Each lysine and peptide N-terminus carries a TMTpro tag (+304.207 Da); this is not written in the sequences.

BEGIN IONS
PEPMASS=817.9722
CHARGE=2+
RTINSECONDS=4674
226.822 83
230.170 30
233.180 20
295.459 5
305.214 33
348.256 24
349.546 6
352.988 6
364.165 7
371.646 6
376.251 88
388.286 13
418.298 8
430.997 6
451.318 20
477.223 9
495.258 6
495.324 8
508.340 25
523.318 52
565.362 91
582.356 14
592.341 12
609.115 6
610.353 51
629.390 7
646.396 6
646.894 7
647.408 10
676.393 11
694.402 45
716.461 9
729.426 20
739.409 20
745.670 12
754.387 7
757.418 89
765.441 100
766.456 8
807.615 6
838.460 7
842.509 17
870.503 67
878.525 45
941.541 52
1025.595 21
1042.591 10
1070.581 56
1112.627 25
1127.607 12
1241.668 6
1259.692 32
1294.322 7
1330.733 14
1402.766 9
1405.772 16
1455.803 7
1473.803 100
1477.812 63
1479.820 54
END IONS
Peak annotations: y1 +K 451.318 | y2 +G 508.340 | y3 +G 565.362 | y4 +E 694.402 | y5 +A 765.441 | y6 +I 878.525 | y7 +F 1025.595 | y8 +S 1112.627 | y9 +F 1259.692 | b1 +A 376.251 | b2 +F 523.318 | b3 +S 610.353 | b4 +F 757.418 | b5 +I 870.503 | b6 +A 941.541 | b7 +E 1070.581 | b8 +G 1127.607 | y4-H2O 676.393 | b3-H2O 592.341 | b4-H2O 739.409 | a1 348.256 | a2 495.324 | a3 582.356 | a4 729.426 | a5 842.509 | a7 1042.591 | int(FSFI) 495.258 | cleaved tag 305.214
Proposed peptide: AFSFIAEGGK
Est. probability: 0.99
Elemental formula: C64[13C]14H121N13[15N]4O20
Calculated monoisotopic mass: 1633.9325 Da
Protein match: Uncharacterized protein (Bd2685, Q6MJT3)
Position in protein: 36-45
Organism: Bdellovibrio bacteriovorus
Neutral mass: 1633.930 Da

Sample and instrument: The sample analysed here came from Bdellovibrio bacteriovorus HD100. Cell pellets boiled in SDS/DTT, SP3 cleanup, trypsin digestion, TMTpro 18-plex labelling with pooled reference, high-pH reversed-phase prefractionation into 9 pools, nano-LC C18 DDA on Orbitrap with HCD. Conditions of this sample: strain: HD100 and K-12 MG1655; material: cell pellet; genotype: wild type; medium: Ca/HEPES buffer. Digestion of the proteins employed trypsin. The data come from Orbitrap Fusion Lumos.